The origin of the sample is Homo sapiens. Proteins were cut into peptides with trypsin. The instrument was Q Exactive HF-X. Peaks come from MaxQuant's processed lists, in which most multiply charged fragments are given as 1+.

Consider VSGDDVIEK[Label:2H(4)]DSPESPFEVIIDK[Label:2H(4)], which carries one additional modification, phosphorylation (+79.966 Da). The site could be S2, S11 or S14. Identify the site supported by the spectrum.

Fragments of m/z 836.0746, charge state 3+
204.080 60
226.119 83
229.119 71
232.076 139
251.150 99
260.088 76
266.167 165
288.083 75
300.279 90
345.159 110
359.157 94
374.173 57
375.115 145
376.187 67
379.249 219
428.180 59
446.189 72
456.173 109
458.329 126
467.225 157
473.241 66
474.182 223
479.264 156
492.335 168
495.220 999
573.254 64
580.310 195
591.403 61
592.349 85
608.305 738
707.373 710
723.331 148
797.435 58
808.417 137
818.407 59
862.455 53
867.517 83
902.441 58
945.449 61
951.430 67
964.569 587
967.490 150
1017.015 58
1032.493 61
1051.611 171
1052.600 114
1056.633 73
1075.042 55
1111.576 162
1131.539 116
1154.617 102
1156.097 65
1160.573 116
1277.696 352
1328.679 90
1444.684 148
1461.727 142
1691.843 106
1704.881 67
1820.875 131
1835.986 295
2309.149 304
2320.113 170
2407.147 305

The signal assigned to y9 at 1051.611 and y11 at 1277.696 is compatible with S11 and not with S14. Supporting ion data: b5 at 474.182, y16 2+ at 967.490 and y20 at 2320.113. Fit: S11, not S2. The peptide is VSGDDVIEK[Label:2H(4)]DS[Phospho]PESPFEVIIDK[Label:2H(4)]; the site is S11.

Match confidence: very high, 99%
Peak assignments: b3-H2O (226.119), int(EV) (229.119), int(SGD) (260.088), y2 (266.167), int(GDD) (288.083), b4 (359.157), int(PFE) (374.173), int(SGDD) (375.115), int(FEV) (376.187), y3 (379.249), a5 (446.189), b5-H2O (456.173), int(PFEV) (473.241), b5 (474.182), y4 (492.335), b6 (573.254), y5 (591.403), y14-H3PO4 2+ (797.435), y7 (867.517), y15-NH3 2+ (902.441), y8 (964.569), y16 2+ (967.490), y17 2+ (1017.015), y9 (1051.611), y20-H3PO4 2+ (1111.576), b11-H3PO4 (1131.539), y11 (1277.696), y12 (1444.684), y14 (1691.843), y15 (1820.875), y16-H3PO4 (1835.986), y21-H3PO4 (2309.149), y20 (2320.113), y21 (2407.147)